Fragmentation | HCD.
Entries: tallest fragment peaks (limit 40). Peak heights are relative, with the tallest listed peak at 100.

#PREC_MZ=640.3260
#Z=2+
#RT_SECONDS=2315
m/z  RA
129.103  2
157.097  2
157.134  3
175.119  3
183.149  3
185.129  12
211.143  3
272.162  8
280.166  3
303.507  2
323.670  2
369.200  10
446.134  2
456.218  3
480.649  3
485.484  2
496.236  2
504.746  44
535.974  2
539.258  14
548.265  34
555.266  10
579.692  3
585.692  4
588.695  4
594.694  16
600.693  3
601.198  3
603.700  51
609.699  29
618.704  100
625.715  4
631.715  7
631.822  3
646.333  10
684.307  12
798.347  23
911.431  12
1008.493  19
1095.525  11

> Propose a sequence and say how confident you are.
1) LASPLNEADGHR | 99%

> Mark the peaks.
175.119 (y1) | 369.200 (y3) | 555.266 (y5) | 684.307 (y6) | 798.347 (y7) | 456.218 (y8^2) | 1008.493 (y9) | 504.746 (y9^2) | 1095.525 (y10) | 548.265 (y10^2) | 185.129 (b2) | 272.162 (b3) | 911.431 (b9) | 496.236 (y9-17^2) | 539.258 (y10-18^2) | 157.134 (a2) | 631.822 (prec-17^2) | 183.149 (int PL-28) | 211.143 (int PL)